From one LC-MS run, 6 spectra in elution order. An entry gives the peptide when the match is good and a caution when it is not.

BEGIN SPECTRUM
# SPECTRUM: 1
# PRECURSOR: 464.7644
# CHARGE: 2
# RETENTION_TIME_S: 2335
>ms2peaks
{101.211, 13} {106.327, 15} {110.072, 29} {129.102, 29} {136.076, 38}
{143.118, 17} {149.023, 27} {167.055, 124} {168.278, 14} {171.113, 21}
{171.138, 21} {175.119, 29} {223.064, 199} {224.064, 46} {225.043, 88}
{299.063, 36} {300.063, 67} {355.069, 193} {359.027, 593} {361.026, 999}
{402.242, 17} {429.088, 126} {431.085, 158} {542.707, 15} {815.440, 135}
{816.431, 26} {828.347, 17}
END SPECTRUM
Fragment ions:
175.119: y1 +R
402.242: y3 +NI
815.440: y7
171.113: b2 +IG
143.118: a2
Peptide matches:
1. IGENINIR - 55%
2. other - 45%

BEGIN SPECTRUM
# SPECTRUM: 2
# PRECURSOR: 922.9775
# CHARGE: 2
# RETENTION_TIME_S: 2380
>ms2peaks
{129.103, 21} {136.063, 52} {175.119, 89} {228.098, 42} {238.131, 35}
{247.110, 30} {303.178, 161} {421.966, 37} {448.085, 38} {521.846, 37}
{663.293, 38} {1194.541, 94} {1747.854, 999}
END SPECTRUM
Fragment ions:
175.119: y1 +R
303.178: y2 +Q
Peptide matches:
1. KQISNLQQSISDAEQR - 60%
2. other - 40%

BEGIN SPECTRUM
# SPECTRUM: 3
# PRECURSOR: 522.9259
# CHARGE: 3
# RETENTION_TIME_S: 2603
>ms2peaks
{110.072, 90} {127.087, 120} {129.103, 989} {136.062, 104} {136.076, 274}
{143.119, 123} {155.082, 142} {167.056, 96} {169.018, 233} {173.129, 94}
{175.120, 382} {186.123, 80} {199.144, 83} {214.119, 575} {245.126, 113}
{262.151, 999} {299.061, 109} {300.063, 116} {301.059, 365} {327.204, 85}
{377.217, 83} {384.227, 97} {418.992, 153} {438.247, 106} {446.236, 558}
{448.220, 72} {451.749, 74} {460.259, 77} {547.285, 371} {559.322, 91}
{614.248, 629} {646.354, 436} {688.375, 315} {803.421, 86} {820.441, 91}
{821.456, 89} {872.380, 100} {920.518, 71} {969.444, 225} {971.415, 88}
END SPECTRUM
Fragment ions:
175.120: y1 +R
688.375: y7
110.072: H immonium
Peptide matches:
1. DHGEGGNLVGSALQGR - 40%
2. other - 60%

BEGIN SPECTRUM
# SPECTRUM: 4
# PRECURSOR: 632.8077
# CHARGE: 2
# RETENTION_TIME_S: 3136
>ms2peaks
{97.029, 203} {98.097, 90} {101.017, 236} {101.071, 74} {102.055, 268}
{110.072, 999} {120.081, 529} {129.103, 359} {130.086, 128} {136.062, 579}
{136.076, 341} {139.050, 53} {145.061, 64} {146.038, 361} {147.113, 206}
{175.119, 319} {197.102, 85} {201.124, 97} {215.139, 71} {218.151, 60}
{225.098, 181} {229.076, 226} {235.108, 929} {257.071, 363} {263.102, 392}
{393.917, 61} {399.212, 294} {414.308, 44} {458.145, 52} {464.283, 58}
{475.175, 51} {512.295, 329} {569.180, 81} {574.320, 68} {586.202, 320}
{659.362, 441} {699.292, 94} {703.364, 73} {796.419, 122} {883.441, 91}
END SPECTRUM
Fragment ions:
147.113: y1 +K
218.151: y2 +A
574.320: y6
703.364: y7 +E
263.102: b2 +DF
129.103: y1-18
130.086: y1-17
201.124: y2-17
235.108: a2
102.055: E immonium
120.081: F immonium
Peptide matches:
1. DFADIEGADIAK - 85%
2. other - 15%
PTMs: none; Elemental formula: C55H85N13O21; Residues whose order the peaks leave open: D1-F2, A3-I5, G7-I10

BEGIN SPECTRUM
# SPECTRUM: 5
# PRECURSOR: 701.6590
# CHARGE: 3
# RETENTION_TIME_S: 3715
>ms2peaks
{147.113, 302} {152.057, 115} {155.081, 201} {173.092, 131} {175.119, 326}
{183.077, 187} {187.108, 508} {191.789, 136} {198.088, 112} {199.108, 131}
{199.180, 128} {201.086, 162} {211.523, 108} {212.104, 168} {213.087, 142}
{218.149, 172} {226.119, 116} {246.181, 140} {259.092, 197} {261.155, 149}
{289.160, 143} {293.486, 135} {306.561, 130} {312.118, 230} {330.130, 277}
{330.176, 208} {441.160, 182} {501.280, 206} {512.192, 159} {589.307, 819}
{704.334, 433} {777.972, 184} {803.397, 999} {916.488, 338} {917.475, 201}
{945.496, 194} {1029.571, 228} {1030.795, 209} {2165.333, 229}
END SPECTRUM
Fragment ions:
147.113: y1 +K
945.496: y8
201.086: b2 +EA
330.130: b3 +E
183.077: b2-18
312.118: b3-18
441.160: b4-18
173.092: a2
Peptide matches:
1. EAEEEAAEEAVDAQEELLK - 60%
2. other - 40%

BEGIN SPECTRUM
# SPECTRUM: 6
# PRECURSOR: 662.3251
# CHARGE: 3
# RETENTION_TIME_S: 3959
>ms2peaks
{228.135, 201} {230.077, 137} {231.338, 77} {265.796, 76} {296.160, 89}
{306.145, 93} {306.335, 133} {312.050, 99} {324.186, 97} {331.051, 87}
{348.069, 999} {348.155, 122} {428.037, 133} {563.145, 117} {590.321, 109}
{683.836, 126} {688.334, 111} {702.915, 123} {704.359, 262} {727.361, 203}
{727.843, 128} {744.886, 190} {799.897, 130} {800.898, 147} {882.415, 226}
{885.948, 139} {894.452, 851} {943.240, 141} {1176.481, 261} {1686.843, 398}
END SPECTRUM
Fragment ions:
683.836: y12^2
727.361: y13^2 +S
800.898: y14^2 +F
894.452: b8
688.334: y6-17
Peptide matches:
1. ELAAFSQFASDLDDATRK - 90%
PTMs: none; Elemental formula: C86H133N23O31; Residues whose order the peaks leave open: E1-A4, Q7-F8, A9-K18

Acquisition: Proteomics-type runs of Bacillus samples. Recorded for this sample: organism: Bacillus sp. Proteins were digested with trypsin.